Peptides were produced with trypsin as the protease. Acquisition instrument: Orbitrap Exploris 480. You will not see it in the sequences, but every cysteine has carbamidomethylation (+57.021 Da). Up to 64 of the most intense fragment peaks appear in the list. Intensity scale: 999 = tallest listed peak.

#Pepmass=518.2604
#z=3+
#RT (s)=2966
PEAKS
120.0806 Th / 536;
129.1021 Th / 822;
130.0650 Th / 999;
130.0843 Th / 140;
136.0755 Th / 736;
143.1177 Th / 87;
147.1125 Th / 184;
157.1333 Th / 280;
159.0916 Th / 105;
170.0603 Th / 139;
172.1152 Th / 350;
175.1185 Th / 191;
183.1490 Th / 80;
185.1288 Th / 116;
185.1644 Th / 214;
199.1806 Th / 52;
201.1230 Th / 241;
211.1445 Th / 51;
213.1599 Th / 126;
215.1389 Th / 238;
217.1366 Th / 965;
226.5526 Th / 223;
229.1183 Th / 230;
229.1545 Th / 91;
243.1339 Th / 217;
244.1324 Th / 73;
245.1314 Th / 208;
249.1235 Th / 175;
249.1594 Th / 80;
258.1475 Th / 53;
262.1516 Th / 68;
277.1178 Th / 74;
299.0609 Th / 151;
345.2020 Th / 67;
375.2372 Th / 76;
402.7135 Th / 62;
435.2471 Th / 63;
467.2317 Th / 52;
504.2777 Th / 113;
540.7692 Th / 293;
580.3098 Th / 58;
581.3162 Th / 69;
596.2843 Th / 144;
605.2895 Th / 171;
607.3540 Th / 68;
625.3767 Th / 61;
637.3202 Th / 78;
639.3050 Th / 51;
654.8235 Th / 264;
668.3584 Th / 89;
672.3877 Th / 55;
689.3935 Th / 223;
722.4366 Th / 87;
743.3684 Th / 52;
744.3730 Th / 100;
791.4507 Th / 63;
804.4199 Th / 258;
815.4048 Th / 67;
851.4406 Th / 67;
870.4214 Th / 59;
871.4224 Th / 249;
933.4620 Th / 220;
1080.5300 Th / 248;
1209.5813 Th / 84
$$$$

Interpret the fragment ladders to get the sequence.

The neutral mass of the precursor (m/z 518.2604, 3+) is 1551.759 Da.

y series from the C-terminal end, starting value H2O + H+ (19.018):
y1 175.1185: +156.1007 = R
y2 262.1516: +87.0331 = S
y3 375.2372: +113.0856 = L/I
y4 504.2777: +129.0405 = E
y6 689.3935: +185.1158 = a gap that may be G + K (this step gives no order)
y7 804.4199: +115.0264 = D
y8 933.4620: +129.0421 = E
y9 1080.5300: +147.0680 = F
y10 1209.5813: +129.0513 = E
Final y -> MH+: 343.19 = residues not identified by this step

Result: (343.19 Da)EFED(185.1158 Da)ELSR, incomplete where a mass is shown. L is written for L/I.

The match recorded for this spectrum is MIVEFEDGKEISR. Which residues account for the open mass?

343.19 Da is MIV, whose residues add up to 343.193.
185.1158 Da is GK, whose residues add up to 185.116.
Calculated mass 1551.760 Da; observed 1551.759 Da.

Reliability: 99%
Marked peaks: {"y1+": 175.1185, "y2+": 262.1516, "y3+": 375.2372, "y4+": 504.2777, "y6+": 689.3935, "y6++": 345.2020, "y7+": 804.4199, "y7++": 402.7135, "y8+": 933.4620, "y8++": 467.2317, "y9+": 1080.5300, "y9++": 540.7692, "y10+": 1209.5813, "y10++": 605.2895, "y11++": 654.8235, "b2+": 245.1314, "y10-H2O++": 596.2843, "a2+": 217.1366, "immonium F": 120.0806}